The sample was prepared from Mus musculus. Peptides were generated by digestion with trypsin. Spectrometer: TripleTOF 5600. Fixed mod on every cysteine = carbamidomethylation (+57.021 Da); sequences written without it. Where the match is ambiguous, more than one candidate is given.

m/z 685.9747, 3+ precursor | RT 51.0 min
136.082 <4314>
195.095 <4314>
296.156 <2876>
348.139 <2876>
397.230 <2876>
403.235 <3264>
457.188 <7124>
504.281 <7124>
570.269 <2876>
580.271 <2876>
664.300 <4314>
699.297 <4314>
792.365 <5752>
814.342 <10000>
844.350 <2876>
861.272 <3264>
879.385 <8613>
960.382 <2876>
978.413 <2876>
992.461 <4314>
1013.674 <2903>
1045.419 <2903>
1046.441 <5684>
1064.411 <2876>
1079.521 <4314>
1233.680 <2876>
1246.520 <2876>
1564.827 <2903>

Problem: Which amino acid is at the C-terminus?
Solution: Arginine (R).

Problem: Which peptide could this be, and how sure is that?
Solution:
1) HGFDLEDYSLSQCTLDR, 0.99

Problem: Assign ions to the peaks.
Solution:
403.235	y3
504.281	y4
664.300	y5
792.365	y6
879.385	y7
1079.521	y9
457.188	b4
570.269	b5
699.297	b6
814.342	b7
1064.411	b9
1046.441	b9-H2O
1246.520	b11-H2O

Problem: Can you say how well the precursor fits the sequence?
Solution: The theoretical m/z is 685.9741, which gives an error of +0.9 ppm.

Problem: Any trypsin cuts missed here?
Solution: Missed cleavages: none.

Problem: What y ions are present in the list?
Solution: y3, y4, y5, y6, y7 and y9.

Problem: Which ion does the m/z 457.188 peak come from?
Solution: Peak at m/z 457.188, assigned b4: the first 4 residues (HGFD), charge 1+.